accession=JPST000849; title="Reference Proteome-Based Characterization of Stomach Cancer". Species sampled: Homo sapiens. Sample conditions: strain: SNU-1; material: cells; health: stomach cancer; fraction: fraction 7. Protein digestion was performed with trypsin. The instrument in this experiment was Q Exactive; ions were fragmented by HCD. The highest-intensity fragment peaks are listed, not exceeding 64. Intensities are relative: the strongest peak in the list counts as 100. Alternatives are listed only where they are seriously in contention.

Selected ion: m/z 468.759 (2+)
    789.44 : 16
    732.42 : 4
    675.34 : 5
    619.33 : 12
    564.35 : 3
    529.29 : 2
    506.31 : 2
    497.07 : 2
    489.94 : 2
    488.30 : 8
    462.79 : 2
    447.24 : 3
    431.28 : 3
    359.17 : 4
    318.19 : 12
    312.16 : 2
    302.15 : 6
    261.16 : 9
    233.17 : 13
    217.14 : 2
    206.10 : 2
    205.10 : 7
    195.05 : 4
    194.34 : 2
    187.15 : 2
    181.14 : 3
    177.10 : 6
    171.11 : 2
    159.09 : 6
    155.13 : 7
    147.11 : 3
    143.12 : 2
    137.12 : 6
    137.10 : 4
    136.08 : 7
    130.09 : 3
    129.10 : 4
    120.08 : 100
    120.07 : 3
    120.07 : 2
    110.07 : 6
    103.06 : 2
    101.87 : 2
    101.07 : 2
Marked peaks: y1 (155.13); y2 (318.19); y3 (431.28); y4 (488.30); y6 (732.42); y7 (789.44); b2 (205.10); b6 (619.33); y1-H2O (137.12); a2 (177.10); int GI-CO (143.12); int GI (171.11); int GIM (302.15); int GIMG (359.17); imm(F) (120.08); imm(Y) (136.08)
Sequences that fit: {"FGIMGLYK(+8.01)": "99%"}
Modified residues: a heavy SILAC label on K8
Formula: C39[13C]6H69N7[15N]2O10S
Calculated monoisotopic mass: 935.5030 Da
Explained intensity: 68%
Bond coverage: 6 of 7
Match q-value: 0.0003
Protein's organism: Homo sapiens
Neutral mass: 935.503 Da